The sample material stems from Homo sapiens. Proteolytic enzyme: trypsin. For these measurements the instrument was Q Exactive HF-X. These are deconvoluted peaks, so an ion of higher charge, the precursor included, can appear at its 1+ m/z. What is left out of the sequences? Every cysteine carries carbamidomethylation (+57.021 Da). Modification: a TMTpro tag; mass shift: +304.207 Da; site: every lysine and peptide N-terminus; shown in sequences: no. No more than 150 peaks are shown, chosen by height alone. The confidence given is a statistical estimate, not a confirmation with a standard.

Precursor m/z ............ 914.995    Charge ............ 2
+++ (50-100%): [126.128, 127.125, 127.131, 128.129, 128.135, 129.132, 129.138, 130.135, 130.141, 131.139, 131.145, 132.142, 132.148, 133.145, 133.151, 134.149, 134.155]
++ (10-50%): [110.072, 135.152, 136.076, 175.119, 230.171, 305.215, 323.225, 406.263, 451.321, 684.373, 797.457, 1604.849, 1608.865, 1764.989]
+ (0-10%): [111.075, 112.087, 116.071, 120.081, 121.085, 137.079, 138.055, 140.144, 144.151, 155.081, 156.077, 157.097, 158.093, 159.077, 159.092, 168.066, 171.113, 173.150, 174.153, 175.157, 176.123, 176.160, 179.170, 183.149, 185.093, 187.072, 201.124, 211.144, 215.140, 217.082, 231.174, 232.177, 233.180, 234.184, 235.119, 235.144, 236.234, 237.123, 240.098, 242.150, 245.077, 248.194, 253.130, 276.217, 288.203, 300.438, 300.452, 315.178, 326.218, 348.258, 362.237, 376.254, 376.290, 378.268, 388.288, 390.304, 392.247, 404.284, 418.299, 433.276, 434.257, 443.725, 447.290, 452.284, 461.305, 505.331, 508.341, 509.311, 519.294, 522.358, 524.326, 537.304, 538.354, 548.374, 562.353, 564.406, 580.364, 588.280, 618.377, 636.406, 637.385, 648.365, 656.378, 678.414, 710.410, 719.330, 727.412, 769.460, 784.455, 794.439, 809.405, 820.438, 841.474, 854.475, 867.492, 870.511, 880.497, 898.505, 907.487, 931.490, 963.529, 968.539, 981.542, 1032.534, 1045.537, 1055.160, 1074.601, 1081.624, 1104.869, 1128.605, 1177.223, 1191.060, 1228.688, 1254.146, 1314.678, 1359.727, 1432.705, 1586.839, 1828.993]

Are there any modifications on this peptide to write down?
Yes. To report: oxidation on M6.

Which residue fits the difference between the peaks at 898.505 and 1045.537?
Observed difference: 147.032. Matching residue: methionine (M) with oxidation. Residue mass: 147.035.

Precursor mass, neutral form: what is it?
Using (m/z − 1.00728) × 2, the mass is 1827.975 Da.

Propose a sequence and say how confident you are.
TMFLTM(ox)FGEK (confident)

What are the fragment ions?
[(127.131, "reporter"), (132.148, "reporter"), (128.135, "reporter"), (129.132, "reporter"), (128.129, "reporter"), (132.142, "reporter"), (126.128, "reporter"), (129.138, "reporter"), (130.135, "reporter"), (134.155, "reporter"), (133.151, "reporter"), (127.125, "reporter"), (130.141, "reporter"), (131.139, "reporter"), (131.145, "reporter"), (133.145, "reporter"), (134.149, "reporter"), (135.152, "reporter"), (451.321, "y1"), (684.373, "b3"), (305.215, "whole tag"), (406.263, "b1"), (797.457, "b4"), (637.385, "y3"), (537.304, "b2"), (784.455, "y4"), (656.378, "a3"), (968.539, "y6-CH4SO"), (898.505, "b5"), (120.081, "Imm-F"), (867.492, "y5-CH4SO"), (1828.993, "precursor"), (981.542, "b6-CH4SO"), (580.364, "y2"), (880.497, "b5-H2O"), (1081.624, "y7-CH4SO"), (378.268, "a1"), (562.353, "y2-H2O"), (519.294, "b2-H2O"), (870.511, "a5"), (1032.534, "y6"), (1228.688, "y8-CH4SO"), (769.460, "a4"), (1128.605, "y7-NH3"), (931.490, "y5"), (1314.678, "b9-CH4SO"), (509.311, "a2"), (1045.537, "b6"), (121.085, "Imm-F 13C"), (1359.727, "y9-CH4SO")]

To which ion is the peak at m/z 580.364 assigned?
m/z 580.364 is assigned as y2, that is, the last 2 residues (EK), charge 1+.

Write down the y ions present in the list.
y1, y2, y3, y4, y5 and y6.